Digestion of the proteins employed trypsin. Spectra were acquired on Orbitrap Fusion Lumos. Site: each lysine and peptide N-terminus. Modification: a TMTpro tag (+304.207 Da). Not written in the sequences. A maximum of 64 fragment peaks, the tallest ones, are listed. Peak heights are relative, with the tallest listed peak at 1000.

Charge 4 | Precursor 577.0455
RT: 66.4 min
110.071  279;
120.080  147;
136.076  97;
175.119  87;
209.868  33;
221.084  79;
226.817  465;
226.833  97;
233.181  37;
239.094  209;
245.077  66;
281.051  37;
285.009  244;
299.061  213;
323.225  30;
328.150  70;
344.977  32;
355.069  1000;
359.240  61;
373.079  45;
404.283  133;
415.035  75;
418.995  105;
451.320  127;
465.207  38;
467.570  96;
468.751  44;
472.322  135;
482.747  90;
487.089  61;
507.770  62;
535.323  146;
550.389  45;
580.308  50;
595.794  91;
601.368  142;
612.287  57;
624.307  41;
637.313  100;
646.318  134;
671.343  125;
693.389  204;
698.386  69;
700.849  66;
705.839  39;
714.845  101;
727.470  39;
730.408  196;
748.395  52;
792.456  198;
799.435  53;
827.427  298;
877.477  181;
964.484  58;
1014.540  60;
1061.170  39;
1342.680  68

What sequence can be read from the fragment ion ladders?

The precursor m/z of 577.0455 at charge 4+ translates to a neutral mass of 2304.153 Da.

The y series is read from the C-terminus and starts from water plus a proton (19.018):
y1 175.119: +156.101 = R
y3 359.240: +184.121 = perhaps A + L/I (order unknown)
y4 472.322: +113.082 = L/I
y5 601.368: +129.046 = E
y6 730.408: +129.040 = E
y7 877.477: +147.069 = F
y8 1014.540: +137.063 = H
Delta mass, final y ion to intact peptide (MH+): 1290.62 = an unread stretch

b ions: N-terminus first, starting mass one proton (1.007):
b1 404.283: +403.276 = V with the terminal +304.21
b2 535.323: +131.040 = M
b3 698.386: +163.063 = Y
b4 827.427: +129.041 = E
b5 964.484: +137.057 = H

b 964.484 plus y 1014.540 differs from the neutral mass plus two protons by 327.14 = an unread stretch

The steps fix VMYEH[gap 327.14]HFEEL[gap 184.121]R, where a mass stands for residues that they leave open. Each L may be isoleucine.

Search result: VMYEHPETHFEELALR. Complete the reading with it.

PET accounts for the 327.14 gap (calc. 327.143).
AL accounts for the 184.121 gap (calc. 184.121).
Its calculated mass is 2304.153 Da, and the precursor gives 2304.153.

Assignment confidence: confident, 99%
Peak identities: 110.07 = imm H, 120.08 = imm F, 136.08 = imm Y, 175.12 = y1, 328.15 = internal PET, 359.24 = y3, 404.28 = b1, 465.21 = internal HPET, 472.32 = y4, 482.75 = b5(2+), 507.77 = y8(2+), 535.32 = b2, 595.79 = b7(2+), 601.37 = y5, 637.31 = b8-18(2+), 646.32 = b8(2+), 671.34 = y11(2+), 698.39 = b3, 705.84 = b9-18(2+), 714.85 = b9(2+), 730.41 = y6, 799.44 = a4, 827.43 = b4, 877.48 = y7, 964.48 = b5, 1014.54 = y8